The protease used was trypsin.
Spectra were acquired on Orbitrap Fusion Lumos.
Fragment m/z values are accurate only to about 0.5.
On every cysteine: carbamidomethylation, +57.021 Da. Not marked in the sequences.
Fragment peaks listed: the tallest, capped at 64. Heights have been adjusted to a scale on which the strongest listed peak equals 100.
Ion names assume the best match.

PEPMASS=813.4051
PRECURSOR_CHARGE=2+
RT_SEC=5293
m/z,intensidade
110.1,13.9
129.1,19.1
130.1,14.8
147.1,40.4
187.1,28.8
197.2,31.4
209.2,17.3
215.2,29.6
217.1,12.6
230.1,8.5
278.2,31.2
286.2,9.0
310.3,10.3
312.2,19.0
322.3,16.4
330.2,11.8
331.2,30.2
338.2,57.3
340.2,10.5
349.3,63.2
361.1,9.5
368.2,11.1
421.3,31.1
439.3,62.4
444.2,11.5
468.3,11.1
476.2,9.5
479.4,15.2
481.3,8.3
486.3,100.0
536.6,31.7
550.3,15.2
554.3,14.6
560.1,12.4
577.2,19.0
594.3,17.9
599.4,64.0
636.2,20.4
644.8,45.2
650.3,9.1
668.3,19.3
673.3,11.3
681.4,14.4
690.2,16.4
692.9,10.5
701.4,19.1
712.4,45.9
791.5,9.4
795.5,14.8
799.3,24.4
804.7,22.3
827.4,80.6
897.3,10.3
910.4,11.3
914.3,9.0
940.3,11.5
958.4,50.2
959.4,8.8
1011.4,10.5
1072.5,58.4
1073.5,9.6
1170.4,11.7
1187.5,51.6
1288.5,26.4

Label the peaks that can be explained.
110.1: H immonium
129.1: y1-H2O+
147.1: y1+
197.2: a2+
278.2: y2+
310.3: a3+
331.2: y3-H2O+
338.2: b3+
349.3: y3+
421.3: b4-H2O+
439.3: b4+
468.3: y4-H2O+
486.3: y4+
554.3: b5+
594.3: y10++
599.4: y5+
644.8: y11++
650.3: b6-H2O+
668.3: b6+
701.4: y12++
712.4: y6+
799.3: b7+
804.7: precursor-H2O++
827.4: y7+
897.3: b8-NH3+
914.3: b8+
958.4: y8+
959.4: y8+ isotope
1072.5: y9+
1073.5: y9+ isotope
1187.5: y10+
1288.5: y11+

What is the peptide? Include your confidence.
1) (pyro)-QILTDNMDILHAMK [99%]

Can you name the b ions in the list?
b3, b4, b5, b6, b7 and b8.